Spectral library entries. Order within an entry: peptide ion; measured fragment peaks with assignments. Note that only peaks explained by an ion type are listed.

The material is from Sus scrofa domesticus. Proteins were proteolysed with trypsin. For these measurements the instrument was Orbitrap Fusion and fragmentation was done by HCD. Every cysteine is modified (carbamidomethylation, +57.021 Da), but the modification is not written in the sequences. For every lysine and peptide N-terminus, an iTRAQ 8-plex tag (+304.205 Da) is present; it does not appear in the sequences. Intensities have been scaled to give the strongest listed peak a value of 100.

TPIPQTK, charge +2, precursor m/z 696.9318
<peaks>
183.150 5 = internal-PI-CO,
211.144 3 = internal-PI,
226.119 12 = internal-PQ,
309.156 4 = internal-PQT-H2O,
327.166 7 = internal-PQT,
378.260 5 = a(1),
389.243 15 = y(4)++,
406.255 47 = b(1),
451.313 21 = y(1),
485.298 10 = b(2)-H2O,
503.308 4 = b(2),
552.361 22 = y(2),
588.398 11 = a(3),
598.383 6 = b(3)-H2O,
616.392 21 = b(3),
663.394 3 = y(3)-NH3,
680.424 3 = y(3),
687.927 8 = p-H2O++,
759.462 5 = y(4)-H2O,
777.473 100 = y(4),
890.559 5 = y(5),
987.610 27 = y(6)
</peaks>
Match probability: 99%

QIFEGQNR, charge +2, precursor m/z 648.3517
<peaks>
158.093 11 = y(1)-NH3,
175.119 53 = y(1),
272.135 23 = y(2)-NH3,
405.272 14 = a(1),
433.265 100 = b(1),
457.214 14 = y(4)-NH3,
474.242 74 = y(4),
518.355 11 = a(2),
546.352 31 = b(2),
603.281 20 = y(5),
639.838 10 = p-NH3++,
693.420 13 = b(3),
750.353 56 = y(6),
863.439 62 = y(7),
989.536 13 = b(6)-H2O
</peaks>
Match probability: 99%